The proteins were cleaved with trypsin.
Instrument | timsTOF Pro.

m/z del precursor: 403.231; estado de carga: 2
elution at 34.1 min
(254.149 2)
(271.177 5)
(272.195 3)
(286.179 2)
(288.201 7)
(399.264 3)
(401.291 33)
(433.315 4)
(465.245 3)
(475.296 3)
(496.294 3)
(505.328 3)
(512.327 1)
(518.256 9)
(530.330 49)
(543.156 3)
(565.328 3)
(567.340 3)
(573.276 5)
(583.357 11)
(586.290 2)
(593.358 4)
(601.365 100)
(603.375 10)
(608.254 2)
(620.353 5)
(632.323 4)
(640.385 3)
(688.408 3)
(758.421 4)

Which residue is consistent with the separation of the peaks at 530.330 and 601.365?
The gap equals 71.035 and corresponds to alanine (A), which has a residue mass of 71.037.

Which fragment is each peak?
288.201 y2; 401.291 y3; 530.330 y4; 601.365 y5; 518.256 b5; 271.177 y2-NH3; 512.327 y4-H2O; 583.357 y5-H2O

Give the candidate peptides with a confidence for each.
GFAEILR
Estimated probability: 99%
Next best: n/a

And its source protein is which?
Demethylmenaquinone methyltransferase (menG, A0A1M5GM39), residues 144 to 150.

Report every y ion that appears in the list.
y2, y3, y4 and y5.

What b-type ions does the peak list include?
b5.